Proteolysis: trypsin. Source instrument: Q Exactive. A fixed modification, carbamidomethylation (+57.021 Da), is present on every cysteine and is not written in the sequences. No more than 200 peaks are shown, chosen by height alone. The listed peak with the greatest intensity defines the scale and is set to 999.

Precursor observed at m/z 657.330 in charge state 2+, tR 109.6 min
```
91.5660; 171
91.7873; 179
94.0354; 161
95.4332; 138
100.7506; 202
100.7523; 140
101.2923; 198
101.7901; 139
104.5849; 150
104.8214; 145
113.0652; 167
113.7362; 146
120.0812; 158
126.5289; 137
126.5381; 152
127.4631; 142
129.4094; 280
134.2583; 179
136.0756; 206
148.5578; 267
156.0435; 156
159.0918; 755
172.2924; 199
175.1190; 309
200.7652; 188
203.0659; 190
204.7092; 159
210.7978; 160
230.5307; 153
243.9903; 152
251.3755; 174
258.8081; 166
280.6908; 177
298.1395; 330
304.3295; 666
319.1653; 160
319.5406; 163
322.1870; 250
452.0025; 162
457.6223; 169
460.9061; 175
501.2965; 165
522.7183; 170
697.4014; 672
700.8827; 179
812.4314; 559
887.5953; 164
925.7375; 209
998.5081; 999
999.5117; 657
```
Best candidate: DSIWDYLVFR
Reliability: high, 99%
Runners-up: nothing close
PTMs: none; Theoretical neutral mass: 1312.6452 Da; Matched intensity: 42%; Bond coverage: 6 of 9; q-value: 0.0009; Specificity: one end was not made by the enzyme; Residues the ladder does not order: D1-S2, Y6-V8
Peak identities:
y1: 175.12
y2: 322.19
y5: 697.40
y6: 812.43
y7: 998.51
b2: 203.07
b3-18: 298.14
Imm-F: 120.08
Imm-Y: 136.08
Imm-W: 159.09
y7+i: 999.51